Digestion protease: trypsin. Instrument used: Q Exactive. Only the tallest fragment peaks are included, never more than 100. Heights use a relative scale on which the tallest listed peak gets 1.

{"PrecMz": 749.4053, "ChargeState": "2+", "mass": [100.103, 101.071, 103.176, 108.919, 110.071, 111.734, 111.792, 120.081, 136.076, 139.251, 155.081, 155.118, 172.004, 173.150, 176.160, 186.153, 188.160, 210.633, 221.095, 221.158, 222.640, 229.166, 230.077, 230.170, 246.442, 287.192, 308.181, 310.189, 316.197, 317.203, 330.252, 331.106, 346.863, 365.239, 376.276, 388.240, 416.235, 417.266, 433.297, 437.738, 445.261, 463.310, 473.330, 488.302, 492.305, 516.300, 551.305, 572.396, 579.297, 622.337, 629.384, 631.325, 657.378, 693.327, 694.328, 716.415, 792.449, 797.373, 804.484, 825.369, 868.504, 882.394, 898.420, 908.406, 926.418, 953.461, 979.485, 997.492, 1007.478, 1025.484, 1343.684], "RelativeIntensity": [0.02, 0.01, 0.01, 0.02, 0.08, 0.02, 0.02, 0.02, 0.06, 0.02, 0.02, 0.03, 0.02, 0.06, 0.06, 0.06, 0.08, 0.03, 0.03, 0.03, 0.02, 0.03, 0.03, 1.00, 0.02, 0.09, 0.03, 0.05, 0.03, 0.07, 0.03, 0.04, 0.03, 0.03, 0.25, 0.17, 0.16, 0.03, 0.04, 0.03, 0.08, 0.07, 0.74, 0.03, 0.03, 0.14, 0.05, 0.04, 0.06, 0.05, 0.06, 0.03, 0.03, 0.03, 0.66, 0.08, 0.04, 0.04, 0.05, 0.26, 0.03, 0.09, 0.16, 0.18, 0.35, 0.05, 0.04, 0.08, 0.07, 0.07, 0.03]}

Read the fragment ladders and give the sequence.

With a charge of 2+, the precursor at m/z 749.4053 amounts to 1496.796 Da as a neutral molecule.

y ladder (C-terminus first), start = water + proton (19.018):
y1 376.276: +357.258 = K(+229.16)
y2 473.330: +97.054 = P
y3 572.396: +99.066 = V
y5 804.484: +232.088 = a gap that could be M + T
Step from the last y ion to MH+: 693.32 = a stretch that the mass alone does not identify

b series, read from the N-terminus, beginning at a proton (1.007):
b1 287.192: +286.185 = G with the terminal +229.16
b2 416.235: +129.043 = E
b3 579.297: +163.062 = Y
b4 694.328: +115.031 = D
b5 825.369: +131.041 = M
b6 926.418: +101.049 = T
b7 1025.484: +99.066 = V
From the final b ion to the whole peptide (MH+ minus water): 454.31 = a gap that could be K(+229.16) + P

The peptide assignment is (tmt)-GEYDMTVPK(tmt), for which the calculated mass is 1496.795 Da.

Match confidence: 99%
Interpreted peaks:
- 136.076: imm Y
- 230.170: intact tag
- 287.192: b1
- 376.276: y1
- 388.240: a2
- 416.235: b2
- 473.330: y2
- 551.305: a3
- 572.396: y3
- 579.297: b3
- 694.328: b4
- 797.373: a5
- 804.484: y5
- 825.369: b5
- 898.420: a6
- 908.406: b6-H2O
- 926.418: b6
- 997.492: a7
- 1007.478: b7-H2O
- 1025.484: b7